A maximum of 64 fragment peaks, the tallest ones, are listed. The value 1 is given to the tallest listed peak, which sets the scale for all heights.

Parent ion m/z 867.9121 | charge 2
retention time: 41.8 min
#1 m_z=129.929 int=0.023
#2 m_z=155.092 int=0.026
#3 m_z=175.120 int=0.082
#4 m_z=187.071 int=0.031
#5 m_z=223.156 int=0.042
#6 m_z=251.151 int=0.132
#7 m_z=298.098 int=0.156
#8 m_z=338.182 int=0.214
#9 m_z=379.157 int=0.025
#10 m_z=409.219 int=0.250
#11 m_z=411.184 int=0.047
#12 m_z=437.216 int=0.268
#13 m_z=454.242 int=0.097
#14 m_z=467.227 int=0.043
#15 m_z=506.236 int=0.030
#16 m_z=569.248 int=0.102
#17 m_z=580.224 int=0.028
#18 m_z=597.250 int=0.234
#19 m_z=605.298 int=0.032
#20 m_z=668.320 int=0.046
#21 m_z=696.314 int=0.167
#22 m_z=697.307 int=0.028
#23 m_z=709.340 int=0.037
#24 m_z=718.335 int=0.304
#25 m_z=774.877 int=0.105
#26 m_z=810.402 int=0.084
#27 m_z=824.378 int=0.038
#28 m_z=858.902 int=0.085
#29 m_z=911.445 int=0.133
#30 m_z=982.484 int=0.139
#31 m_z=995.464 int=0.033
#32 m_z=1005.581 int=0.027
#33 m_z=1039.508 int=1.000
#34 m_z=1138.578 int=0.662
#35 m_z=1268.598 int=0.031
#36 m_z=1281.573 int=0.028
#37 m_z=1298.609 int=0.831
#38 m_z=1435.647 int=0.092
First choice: GELHC(+57.02)VGATTLEEYR, 0.99
Modified residues: carbamidomethylation on C5 | Precursor error: +3.1 ppm | Cleavages seen: 11 of 14 | Taxon: Brucella abortus | Precursor neutral mass: 1733.810 Da | Order taken from the database: G1-E2, T10-E12
Marked peaks:
#1 m_z=129.929 int=0.023 label=none
#2 m_z=155.092 int=0.026 label=none
#3 m_z=175.120 int=0.082 label=y1
#4 m_z=187.071 int=0.031 label=b2
#5 m_z=223.156 int=0.042 label=LH-28 internal
#6 m_z=251.151 int=0.132 label=LH internal
#7 m_z=298.098 int=0.156 label=HC(+57.02) internal
#8 m_z=338.182 int=0.214 label=y2
#9 m_z=379.157 int=0.025 label=none
#10 m_z=409.219 int=0.250 label=a4
#11 m_z=411.184 int=0.047 label=LHC(+57.02) internal
#12 m_z=437.216 int=0.268 label=b4
#13 m_z=454.242 int=0.097 label=none
#14 m_z=467.227 int=0.043 label=y3
#15 m_z=506.236 int=0.030 label=none
#16 m_z=569.248 int=0.102 label=a5
#17 m_z=580.224 int=0.028 label=none
#18 m_z=597.250 int=0.234 label=b5
#19 m_z=605.298 int=0.032 label=none
#20 m_z=668.320 int=0.046 label=a6
#21 m_z=696.314 int=0.167 label=b6
#22 m_z=697.307 int=0.028 label=none
#23 m_z=709.340 int=0.037 label=none
#24 m_z=718.335 int=0.304 label=y12^2
#25 m_z=774.877 int=0.105 label=y13^2
#26 m_z=810.402 int=0.084 label=y6
#27 m_z=824.378 int=0.038 label=b8
#28 m_z=858.902 int=0.085 label=p-18^2
#29 m_z=911.445 int=0.133 label=y7
#30 m_z=982.484 int=0.139 label=y8
#31 m_z=995.464 int=0.033 label=none
#32 m_z=1005.581 int=0.027 label=none
#33 m_z=1039.508 int=1.000 label=y9
#34 m_z=1138.578 int=0.662 label=y10
#35 m_z=1268.598 int=0.031 label=b12
#36 m_z=1281.573 int=0.028 label=y11-17
#37 m_z=1298.609 int=0.831 label=y11
#38 m_z=1435.647 int=0.092 label=y12

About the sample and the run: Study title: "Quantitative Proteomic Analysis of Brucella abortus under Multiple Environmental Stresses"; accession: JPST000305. Biological source: Brucella abortus. Proteins were cut into peptides with trypsin. The experiment used Q Exactive as its mass spectrometer.